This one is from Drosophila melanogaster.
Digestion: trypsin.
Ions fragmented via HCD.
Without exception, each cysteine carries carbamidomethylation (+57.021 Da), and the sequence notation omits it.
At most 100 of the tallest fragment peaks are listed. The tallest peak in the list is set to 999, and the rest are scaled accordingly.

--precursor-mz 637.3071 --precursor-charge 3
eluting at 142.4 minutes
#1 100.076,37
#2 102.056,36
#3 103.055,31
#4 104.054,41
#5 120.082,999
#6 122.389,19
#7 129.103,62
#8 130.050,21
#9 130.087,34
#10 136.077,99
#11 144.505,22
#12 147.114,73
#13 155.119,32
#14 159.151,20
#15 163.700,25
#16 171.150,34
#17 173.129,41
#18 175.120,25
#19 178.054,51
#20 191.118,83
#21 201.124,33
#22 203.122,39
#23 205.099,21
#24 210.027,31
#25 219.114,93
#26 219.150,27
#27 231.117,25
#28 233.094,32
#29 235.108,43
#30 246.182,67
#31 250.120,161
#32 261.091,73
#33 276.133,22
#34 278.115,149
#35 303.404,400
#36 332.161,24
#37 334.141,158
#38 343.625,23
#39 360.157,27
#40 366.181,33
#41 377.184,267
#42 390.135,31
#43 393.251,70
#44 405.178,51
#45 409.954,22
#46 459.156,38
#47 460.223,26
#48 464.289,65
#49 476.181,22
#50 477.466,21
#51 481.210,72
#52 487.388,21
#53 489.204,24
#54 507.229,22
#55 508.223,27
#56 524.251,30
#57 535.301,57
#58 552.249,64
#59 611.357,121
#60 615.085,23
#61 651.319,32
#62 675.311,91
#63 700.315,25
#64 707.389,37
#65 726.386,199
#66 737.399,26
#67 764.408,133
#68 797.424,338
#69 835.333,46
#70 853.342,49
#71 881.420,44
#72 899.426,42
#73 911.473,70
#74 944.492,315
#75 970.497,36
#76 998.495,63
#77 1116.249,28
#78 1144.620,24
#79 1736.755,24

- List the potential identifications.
  1) NYVMEESIFADFAFVK [99%]

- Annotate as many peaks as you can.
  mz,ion
147.114,y1
246.182,y2
393.251,y3
464.289,y4
611.357,y5
726.386,y6
797.424,y7
944.492,y8
1144.620,y10
278.115,b2
377.184,b3
508.223,b4
853.342,b7
129.103,y1-H2O
130.087,y1-NH3
261.091,b2-NH3
360.157,b3-NH3
835.333,b7-H2O
250.120,a2
173.129,int(SI-CO)
191.118,int(FA-CO)
201.124,int(SI)
203.122,int(VM-CO)
219.114,int(FA)
231.117,int(VM)
334.141,int(FAD)
366.181,int(FAF)
390.135,int(MEE)
405.178,int(ADFA)
481.210,int(FADF)
489.204,int(VMEE)
102.056,imm. E
104.054,imm. M
120.082,imm. F
136.077,imm. Y